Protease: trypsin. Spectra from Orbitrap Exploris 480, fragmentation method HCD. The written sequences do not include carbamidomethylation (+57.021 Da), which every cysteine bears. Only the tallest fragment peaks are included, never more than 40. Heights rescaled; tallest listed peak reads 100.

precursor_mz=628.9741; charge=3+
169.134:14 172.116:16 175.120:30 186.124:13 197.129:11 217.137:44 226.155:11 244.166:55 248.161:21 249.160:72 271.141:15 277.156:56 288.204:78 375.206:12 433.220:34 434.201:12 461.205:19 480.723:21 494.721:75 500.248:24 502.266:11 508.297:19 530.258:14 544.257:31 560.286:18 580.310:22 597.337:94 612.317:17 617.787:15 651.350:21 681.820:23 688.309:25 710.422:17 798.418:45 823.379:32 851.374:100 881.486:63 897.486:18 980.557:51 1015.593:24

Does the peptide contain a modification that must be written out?
No.

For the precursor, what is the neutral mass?
1883.900 Da; that is (m/z − 1.00728) times 3.

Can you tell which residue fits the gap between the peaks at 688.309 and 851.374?
Taking the difference yields 163.065, in agreement with tyrosine (Y), residue mass 163.063.

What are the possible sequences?
RLDDMGYHVFAGFQTK
Probability: 0.99
Lower-ranked matches: none close

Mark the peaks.
- 851.37: b7
- 494.72: b8^2
- 798.42: y7
- 823.38: a7
- 544.26: b9^2
- 688.31: b6
- 500.25: b4
- 681.82: b12^2
- 580.31: y5
- 248.16: y2
- 651.35: y6
- 897.49: y8
- 617.79: b10^2
- 375.21: int. VFAG
Looks chimeric with: IYVGNLPPDIR/2 at m/z 628.85, with y1 175.12, b2 277.16, y2 288.20, y5 597.34, y6 710.42, y8 881.49, y9 980.56